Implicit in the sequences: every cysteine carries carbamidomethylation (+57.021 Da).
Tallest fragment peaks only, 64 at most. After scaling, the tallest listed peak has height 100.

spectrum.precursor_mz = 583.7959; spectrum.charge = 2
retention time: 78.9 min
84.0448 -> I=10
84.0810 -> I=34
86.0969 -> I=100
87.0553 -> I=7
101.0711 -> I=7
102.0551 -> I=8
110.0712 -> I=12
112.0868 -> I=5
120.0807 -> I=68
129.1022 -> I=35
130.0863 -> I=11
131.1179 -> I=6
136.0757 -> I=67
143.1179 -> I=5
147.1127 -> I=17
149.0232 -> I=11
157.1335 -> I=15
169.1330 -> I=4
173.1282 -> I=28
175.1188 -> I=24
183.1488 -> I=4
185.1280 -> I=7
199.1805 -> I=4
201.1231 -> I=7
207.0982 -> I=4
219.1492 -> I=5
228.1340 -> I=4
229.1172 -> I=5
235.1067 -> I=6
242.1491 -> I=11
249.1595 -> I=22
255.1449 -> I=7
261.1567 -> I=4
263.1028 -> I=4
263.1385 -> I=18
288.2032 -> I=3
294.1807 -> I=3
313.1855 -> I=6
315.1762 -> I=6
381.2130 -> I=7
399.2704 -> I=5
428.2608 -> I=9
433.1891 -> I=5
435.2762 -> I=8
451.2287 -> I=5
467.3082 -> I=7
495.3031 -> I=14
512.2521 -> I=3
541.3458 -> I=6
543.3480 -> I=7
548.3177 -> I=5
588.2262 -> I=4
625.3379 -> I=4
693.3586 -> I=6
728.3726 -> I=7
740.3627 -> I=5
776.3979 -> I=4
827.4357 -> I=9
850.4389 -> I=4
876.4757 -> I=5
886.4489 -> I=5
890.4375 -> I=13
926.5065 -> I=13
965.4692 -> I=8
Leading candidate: no confident match
Neutral mass: 1165.577 Da

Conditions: Derived from Schistosoma mansoni. Adult worms perfused from mice at 45 days, fixed in RNAlater, microdissected; sonicated, RapiGest denaturation, reduction/alkylation, trypsin digestion; nano-LC-MS/MS DDA on Q Exactive HF, Orbitrap Fusion (CID/HCD) or Q Exactive (geLC). Peptides were generated by digestion with trypsin.